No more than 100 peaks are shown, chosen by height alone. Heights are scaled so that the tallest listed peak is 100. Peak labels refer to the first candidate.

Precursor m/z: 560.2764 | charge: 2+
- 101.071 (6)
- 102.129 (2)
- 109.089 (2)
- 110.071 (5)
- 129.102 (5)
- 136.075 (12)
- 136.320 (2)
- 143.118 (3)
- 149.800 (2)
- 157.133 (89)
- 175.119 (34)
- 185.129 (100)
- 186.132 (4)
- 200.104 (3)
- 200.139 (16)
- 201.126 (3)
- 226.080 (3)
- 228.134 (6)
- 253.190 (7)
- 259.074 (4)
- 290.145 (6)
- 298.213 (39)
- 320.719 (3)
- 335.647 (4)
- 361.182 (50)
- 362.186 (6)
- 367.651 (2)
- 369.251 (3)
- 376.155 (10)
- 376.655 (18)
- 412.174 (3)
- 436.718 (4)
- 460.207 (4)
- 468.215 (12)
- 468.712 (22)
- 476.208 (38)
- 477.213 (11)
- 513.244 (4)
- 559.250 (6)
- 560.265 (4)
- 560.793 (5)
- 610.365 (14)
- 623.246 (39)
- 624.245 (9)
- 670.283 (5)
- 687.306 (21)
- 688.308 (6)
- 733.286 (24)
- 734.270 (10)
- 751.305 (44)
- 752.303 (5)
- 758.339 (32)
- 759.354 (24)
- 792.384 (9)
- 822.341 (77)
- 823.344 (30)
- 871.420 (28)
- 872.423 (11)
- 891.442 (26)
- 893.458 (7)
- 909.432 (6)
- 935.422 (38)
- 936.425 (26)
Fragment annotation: 175.12: y1 +R; 290.15: y2 +D; 361.18: y3 +A; 476.21: y4 +N[Deamidated]; 623.25: y5 +M[Oxidation]; 751.31: y6 +Q; 376.16: y6++; 822.34: y7 +A; 935.42: y8 +L; 468.22: y8++; 185.13: b2 +AL; 298.21: b3 +L; 369.25: b4 +A; 559.25: y5-CH4SO; 687.31: y6-CH4SO; 733.29: y6-H2O; 734.27: y6-NH3; 758.34: y7-CH4SO; 871.42: y8-CH4SO; 157.13: a2; 200.10: int AQ; 101.07: imm(Q); 186.13: b2 isotope; 362.19: y3 isotope; 477.21: y4 isotope; 624.25: y5 isotope; 688.31: y6-CH4SO isotope; 752.30: y6 isotope; 823.34: y7 isotope; 872.42: y8-CH4SO isotope; 936.43: y8 isotope
Call: ALLAQM[Oxidation]N[Deamidated]ADR
Certainty: 99%
Other contenders: none in contention
Formula: C45H78N14O17S; Monoisotopic mass: 1118.5390 Da; Error: -0.7 ppm; Bond coverage: 8 of 9; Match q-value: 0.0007; From protein: Male fertility factor kl5 (kl-5, Q5LJN5); Residues: 1625-1634; Stretches of unproven order: A1-L2

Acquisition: Sample origin: Drosophila melanogaster. Recorded for this sample: strain: w1118; material: sperm from seminal vesicles; time: 7 days old; medium: cornmeal medium. The protease used was trypsin. Data acquired on Q Exactive.